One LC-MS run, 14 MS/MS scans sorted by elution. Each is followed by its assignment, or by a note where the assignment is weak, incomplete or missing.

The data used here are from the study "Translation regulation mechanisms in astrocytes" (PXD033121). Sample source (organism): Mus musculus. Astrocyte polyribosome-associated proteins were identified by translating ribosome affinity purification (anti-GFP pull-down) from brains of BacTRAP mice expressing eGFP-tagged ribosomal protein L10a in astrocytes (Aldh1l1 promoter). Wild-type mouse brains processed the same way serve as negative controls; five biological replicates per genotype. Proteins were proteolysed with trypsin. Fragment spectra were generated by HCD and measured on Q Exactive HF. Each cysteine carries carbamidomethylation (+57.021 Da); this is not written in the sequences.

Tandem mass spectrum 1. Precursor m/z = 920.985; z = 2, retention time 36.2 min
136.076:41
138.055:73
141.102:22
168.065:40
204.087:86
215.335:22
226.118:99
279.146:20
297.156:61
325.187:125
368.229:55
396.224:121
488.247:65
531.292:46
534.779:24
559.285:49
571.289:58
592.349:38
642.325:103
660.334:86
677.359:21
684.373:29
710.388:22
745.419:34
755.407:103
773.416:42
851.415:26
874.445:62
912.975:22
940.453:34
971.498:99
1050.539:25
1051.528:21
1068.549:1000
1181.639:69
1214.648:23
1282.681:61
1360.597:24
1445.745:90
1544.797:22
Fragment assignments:
874.45: y7
971.50: y8 +P
1068.55: y9 +P
534.78: y9(2+)
1181.64: y10 +I
1282.68: y11 +T
1445.75: y12 +Y
297.16: b3 +APQ
396.22: b4 +V
559.29: b5 +Y
660.33: b6 +T
773.42: b7 +I
1050.54: y9-H2O
1051.53: y9-NH3
279.15: b3-H2O
642.33: b6-H2O
755.41: b7-H2O
141.10: a2
368.23: a4
531.29: a5
745.42: a7
226.12: internal-PQ
325.19: internal-PQV
488.25: internal-PQVY
136.08: imm Y
Proposed peptide: APQVYTIPPPK(carb)EQMAK (outside chance)
Observed mass: 1839.955 Da

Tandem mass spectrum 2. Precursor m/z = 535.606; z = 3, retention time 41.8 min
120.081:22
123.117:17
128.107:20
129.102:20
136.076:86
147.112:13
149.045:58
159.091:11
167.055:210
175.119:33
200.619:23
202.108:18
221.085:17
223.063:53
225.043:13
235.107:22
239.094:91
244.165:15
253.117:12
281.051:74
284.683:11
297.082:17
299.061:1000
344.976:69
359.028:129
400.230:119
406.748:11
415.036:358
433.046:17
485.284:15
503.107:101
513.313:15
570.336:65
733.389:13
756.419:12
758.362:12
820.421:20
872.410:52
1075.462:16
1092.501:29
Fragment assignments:
175.12: y1 +R
400.23: y3 +PQ
200.62: y3(2+)
513.31: y4 +I
570.34: y5 +G
758.36: b6
872.41: b7 +N
1092.50: b9 +YG
1075.46: b9-NH3
128.11: a1
136.08: imm Y
Proposed peptide: (ac)-LTRDETNYGIPQR (favoured)
Observed mass: 1603.796 Da

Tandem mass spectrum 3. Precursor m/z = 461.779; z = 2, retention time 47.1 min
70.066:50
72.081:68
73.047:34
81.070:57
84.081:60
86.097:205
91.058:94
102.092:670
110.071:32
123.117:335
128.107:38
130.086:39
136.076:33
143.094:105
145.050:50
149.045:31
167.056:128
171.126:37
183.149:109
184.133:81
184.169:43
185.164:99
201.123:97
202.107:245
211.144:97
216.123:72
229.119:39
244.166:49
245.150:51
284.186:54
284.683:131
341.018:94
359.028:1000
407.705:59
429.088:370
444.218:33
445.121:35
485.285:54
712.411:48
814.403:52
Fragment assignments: none
Proposed peptide: not identified
Observed mass: 921.543 Da

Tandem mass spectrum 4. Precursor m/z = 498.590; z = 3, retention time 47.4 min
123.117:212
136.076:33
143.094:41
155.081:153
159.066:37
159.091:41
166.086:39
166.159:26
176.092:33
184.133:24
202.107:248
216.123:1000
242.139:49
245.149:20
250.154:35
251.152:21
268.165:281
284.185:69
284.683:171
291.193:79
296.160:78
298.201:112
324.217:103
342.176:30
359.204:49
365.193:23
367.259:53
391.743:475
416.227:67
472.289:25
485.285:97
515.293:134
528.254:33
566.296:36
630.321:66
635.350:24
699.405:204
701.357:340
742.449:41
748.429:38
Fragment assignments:
566.30: y4
251.15: b2 +IH
365.19: b3 +N
528.25: b4 +Y
136.08: imm Y
159.09: imm W
Proposed peptide: IHNYLTWYQQK (uncertain)
Observed mass: 1492.748 Da

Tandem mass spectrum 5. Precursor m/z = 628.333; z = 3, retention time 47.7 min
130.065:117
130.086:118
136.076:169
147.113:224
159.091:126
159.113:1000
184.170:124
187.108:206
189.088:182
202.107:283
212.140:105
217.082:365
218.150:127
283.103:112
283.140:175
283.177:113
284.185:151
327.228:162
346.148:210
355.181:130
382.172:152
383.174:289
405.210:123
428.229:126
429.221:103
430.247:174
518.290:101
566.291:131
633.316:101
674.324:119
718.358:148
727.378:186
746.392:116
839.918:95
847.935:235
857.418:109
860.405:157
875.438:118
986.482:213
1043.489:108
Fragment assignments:
147.11: y1 +K
218.15: y2 +A
159.11: y3(2+) +V
1043.49: y9
727.38: y13(2+)
283.18: b3 +(+26)-AGK
430.25: b4 +F
130.09: y1-NH3
674.32: y6-NH3
Proposed peptide: (+26)-AGKFPSLLTHNENMVAK (outside chance)
Observed mass: 1881.977 Da

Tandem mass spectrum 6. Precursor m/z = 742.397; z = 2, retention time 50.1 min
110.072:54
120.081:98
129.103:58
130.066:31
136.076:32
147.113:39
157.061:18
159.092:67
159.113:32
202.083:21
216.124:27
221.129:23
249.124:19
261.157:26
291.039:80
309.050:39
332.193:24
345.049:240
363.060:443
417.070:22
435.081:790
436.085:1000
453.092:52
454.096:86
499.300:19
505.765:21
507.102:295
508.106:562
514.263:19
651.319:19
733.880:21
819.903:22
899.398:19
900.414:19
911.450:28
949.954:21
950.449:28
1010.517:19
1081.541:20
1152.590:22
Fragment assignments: none
Proposed peptide: no confident match
Observed mass: 1482.779 Da

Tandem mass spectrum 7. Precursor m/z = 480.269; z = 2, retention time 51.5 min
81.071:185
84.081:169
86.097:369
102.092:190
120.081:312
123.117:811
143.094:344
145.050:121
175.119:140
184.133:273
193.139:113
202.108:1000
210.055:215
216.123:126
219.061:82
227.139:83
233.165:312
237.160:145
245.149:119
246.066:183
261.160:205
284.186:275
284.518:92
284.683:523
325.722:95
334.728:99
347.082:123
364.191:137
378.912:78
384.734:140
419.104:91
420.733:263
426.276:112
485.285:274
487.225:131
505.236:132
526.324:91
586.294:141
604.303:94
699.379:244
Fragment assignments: none
Proposed peptide: not identified
Observed mass: 958.523 Da

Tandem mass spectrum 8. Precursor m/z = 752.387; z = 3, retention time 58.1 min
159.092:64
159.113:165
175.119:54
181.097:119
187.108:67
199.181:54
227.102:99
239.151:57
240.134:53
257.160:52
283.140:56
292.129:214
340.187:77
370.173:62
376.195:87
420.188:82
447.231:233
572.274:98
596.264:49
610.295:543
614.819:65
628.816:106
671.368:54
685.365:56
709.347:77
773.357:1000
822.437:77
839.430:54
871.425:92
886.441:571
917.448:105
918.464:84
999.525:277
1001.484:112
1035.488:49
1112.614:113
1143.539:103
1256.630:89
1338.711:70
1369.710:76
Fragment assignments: none
Proposed peptide: unknown
Observed mass: 2254.139 Da

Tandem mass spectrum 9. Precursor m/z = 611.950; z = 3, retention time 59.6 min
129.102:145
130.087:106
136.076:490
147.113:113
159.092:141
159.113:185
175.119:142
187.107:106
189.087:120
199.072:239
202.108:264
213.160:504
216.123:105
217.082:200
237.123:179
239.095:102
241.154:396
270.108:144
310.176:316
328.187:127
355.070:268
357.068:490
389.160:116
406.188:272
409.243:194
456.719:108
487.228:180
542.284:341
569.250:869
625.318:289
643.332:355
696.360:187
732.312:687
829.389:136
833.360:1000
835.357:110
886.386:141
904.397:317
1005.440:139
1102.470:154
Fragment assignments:
175.12: y1 +R
406.19: y3 +CA
569.25: y4 +Y
732.31: y5 +Y
833.36: y6 +T
904.40: y7 +A
1005.44: y8 +T
241.15: b2 +(+26)-IT
328.19: b3 +S
542.28: b5 +VD
643.33: b6 +T
829.39: b8 +AD
389.16: y3-NH3
886.39: y7-H2O
1102.47: y9-H2O
310.18: b3-H2O
409.24: b4-H2O
625.32: b6-H2O
696.36: b7-H2O
213.16: a2
159.11: internal-SV-CO
187.11: internal-SV
189.09: internal-TS
199.07: internal-DT-H2O
217.08: internal-DT
136.08: imm Y
Proposed peptide: (+26)-ITSVDTADTATYYCAR (probable)
PTMs: an acetaldehyde adduct on the N-terminus; Theoretical neutral mass: 1832.8251 Da; Observed mass: 1832.828 Da; Order not shown by the fragments: I1-T2, V4-D5, A7-D8, C14-A15

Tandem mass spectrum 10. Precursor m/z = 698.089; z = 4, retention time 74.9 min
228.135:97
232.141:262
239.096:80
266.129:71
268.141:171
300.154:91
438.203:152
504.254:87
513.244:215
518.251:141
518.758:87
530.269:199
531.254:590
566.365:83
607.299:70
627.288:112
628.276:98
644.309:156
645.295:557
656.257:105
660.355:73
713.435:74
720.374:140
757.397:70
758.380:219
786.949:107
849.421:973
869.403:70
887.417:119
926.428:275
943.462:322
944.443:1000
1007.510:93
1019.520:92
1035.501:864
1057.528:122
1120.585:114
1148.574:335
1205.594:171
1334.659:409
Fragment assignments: none
Proposed peptide: unknown
Observed mass: 2788.327 Da

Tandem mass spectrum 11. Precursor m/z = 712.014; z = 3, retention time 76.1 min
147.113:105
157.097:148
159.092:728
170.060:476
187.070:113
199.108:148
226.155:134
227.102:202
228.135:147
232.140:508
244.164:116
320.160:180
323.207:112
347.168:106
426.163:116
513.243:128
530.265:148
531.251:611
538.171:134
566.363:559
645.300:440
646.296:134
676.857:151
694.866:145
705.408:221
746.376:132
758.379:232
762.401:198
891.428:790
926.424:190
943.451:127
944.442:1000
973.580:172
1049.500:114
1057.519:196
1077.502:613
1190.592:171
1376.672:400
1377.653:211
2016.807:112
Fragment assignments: none
Proposed peptide: unassigned
Observed mass: 2133.020 Da

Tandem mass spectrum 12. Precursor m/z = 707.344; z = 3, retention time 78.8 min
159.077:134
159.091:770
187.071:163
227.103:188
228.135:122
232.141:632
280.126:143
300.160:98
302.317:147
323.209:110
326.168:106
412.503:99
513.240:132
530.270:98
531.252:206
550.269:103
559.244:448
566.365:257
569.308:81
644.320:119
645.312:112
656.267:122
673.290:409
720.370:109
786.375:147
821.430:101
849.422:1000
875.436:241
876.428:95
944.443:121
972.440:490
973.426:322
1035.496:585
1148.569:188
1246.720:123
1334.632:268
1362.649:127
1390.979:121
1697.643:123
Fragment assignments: none
Proposed peptide: unknown
Observed mass: 2119.010 Da

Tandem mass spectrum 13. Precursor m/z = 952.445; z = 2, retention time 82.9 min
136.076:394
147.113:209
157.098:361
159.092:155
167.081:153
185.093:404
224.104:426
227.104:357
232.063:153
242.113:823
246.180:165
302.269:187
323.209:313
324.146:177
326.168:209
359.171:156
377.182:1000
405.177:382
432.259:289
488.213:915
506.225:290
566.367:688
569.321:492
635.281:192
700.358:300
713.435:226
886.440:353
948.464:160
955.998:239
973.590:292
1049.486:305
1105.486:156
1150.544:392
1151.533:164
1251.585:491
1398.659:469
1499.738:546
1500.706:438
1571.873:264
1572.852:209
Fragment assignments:
147.11: y1 +K
246.18: y2 +V
432.26: y3 +W
569.32: y4 +H
700.36: y5 +M
886.44: y6 +W
1049.49: y7 +Y
1150.54: y8 +T
1251.59: y9 +T
1398.66: y10 +F
1499.74: y11 +T
185.09: b2 +(+26)-AS
242.11: b3 +G
405.18: b4 +Y
506.23: b5 +T
167.08: b2-H2O
224.10: b3-H2O
488.21: b5-H2O
635.28: b6-H2O
157.10: a2
377.18: a4
324.15: internal-HW
136.08: imm Y
159.09: imm W
Proposed peptide: (+26)-ASGYTFTTYWMHWVK (probable)
PTMs: an acetaldehyde adduct on the N-terminus; Theoretical neutral mass: 1902.8763 Da; Observed mass: 1902.875 Da; Order not shown by the fragments: A1-S2

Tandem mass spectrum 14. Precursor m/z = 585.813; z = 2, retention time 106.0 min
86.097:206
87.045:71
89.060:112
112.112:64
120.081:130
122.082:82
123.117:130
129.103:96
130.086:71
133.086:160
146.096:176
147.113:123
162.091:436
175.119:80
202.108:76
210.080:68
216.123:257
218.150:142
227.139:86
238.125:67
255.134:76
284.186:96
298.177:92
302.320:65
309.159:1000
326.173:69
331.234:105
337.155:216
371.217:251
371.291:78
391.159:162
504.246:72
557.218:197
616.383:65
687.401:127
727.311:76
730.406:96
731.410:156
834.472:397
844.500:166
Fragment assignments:
147.11: y1 +K
218.15: y2 +A
331.23: y3 +L
687.40: y6 +ENL
834.47: y7 +F
337.16: b2 +(+26)-FY
727.31: b5 +FEN
129.10: y1-H2O
130.09: y1-NH3
146.10: a1
309.16: a2
391.16: internal-FEN
504.25: internal-FENL
86.10: imm L/I
120.08: imm F
Proposed peptide: (+26)-FYFENLLAK (favoured)
Observed mass: 1169.611 Da